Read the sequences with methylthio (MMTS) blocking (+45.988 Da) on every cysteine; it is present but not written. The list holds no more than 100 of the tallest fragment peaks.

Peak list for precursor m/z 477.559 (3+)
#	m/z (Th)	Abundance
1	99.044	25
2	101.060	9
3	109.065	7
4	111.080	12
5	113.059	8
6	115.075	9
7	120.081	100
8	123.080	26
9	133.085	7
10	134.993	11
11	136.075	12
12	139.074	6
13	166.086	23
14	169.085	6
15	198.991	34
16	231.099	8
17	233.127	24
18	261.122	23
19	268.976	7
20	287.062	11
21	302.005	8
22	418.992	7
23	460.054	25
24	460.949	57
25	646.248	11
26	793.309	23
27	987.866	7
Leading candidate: HCPYVFIPYVF (90%)
Mods: only the fixed ones | From protein: Delta(24(24(1)))-sterol reductase ERG4 (ERG4, P25340) | Species: Saccharomyces cerevisiae | Measured neutral mass: 1429.655 Da
Annotation: 120.081: imm F | 136.075: imm Y | 166.086: y1 | 287.062: b2 | 646.248: b5 | 793.309: b6

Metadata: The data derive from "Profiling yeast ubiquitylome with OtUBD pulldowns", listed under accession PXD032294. Sample species: Saccharomyces cerevisiae. The sample: material: whole cell lysate, affinity pulldown eluate; medium: YPD; time: mid-exponential phase. Digestion was done with trypsin. The instrument used was Q Exactive.